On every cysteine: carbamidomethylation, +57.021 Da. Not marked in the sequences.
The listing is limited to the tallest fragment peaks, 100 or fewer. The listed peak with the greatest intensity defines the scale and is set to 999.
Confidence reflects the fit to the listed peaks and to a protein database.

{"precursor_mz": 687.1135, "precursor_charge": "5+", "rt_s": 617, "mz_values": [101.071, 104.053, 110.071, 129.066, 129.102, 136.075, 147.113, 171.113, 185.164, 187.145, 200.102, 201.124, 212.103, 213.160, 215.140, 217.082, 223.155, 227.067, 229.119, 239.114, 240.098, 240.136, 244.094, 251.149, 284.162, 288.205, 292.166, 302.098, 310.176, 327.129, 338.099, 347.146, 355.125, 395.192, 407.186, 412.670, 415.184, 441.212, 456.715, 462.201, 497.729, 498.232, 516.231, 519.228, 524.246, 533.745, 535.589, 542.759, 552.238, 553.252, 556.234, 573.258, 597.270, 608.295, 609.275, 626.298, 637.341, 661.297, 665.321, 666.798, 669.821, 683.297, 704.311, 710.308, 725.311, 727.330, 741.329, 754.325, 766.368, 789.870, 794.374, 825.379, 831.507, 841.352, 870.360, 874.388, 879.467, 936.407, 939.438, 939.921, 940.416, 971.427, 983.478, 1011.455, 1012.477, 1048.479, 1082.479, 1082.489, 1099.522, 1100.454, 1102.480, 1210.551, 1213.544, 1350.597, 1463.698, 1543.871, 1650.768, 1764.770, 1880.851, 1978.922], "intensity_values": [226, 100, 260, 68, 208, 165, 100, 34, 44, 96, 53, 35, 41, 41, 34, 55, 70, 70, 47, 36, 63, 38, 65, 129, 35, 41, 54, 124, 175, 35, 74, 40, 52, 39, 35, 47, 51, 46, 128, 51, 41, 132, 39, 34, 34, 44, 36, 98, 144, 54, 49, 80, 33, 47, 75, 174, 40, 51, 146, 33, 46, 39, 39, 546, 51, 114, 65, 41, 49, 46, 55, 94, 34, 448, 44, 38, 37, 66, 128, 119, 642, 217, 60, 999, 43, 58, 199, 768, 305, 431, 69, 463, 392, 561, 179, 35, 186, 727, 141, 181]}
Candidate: KEDAEHMVAAQQDTLDADIHIETEDQGMYK, high
PTMs: none; Molecular formula: C143H223N39O55S2; Calculated mass: 3430.5293 Da; Precursor mass error: +0.5 ppm; Intensity explained: 78%; Backbone bonds with an ion: 25 of 29; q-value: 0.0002; Measured neutral mass: 3430.531 Da
Peak labels: y1+ (147.11), y2+ (310.18), y3+ (441.21), y4+ (498.23), y5+ (626.30), y6+ (741.33), y7+ (870.36), y8+ (971.43), y9+ (1100.45), y10+ (1213.54), y11+ (1350.60), y12+ (1463.70), y13++ (789.87), y14++ (825.38), y15+ (1764.77), y16++ (939.44), y17+ (1978.92), b5+ (573.26), b6+ (710.31), b7+ (841.35), b8+ (940.42), b9+ (1011.46), b10+ (1082.49), b11+ (1210.55), b12++ (669.82), b13++ (727.33), y1-H2O+ (129.10), y2-H2O+ (292.17), y5-NH3+ (609.28), y11-H2O++ (666.80), y15-NH3++ (874.39), y19-H2O++ (1102.48), b2-H2O+ (240.14), b5-NH3+ (556.23), b6-NH3++ (347.15), b7-NH3++ (412.67), b8-NH3++ (462.20), b11-NH3++ (597.27), b12-NH3++ (661.30), b15-NH3+ (1650.77), int(VA) (171.11), int(TL-CO) (187.15), int(AQ) (200.10), int(LD-CO) (201.12), int(TL) (215.14), int(DT) (217.08), int(IH-CO) (223.16), int(LD) (229.12), int(QD) (244.09), int(IH) (251.15), int(DAD) (302.10), int(LDAD) (415.18), Q immonium (101.07), M immonium (104.05), H immonium (110.07), Y immonium (136.08)

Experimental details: Conditions of this sample: material: cells. Peptides were produced with trypsin as the protease. Measured on Orbitrap Fusion Lumos.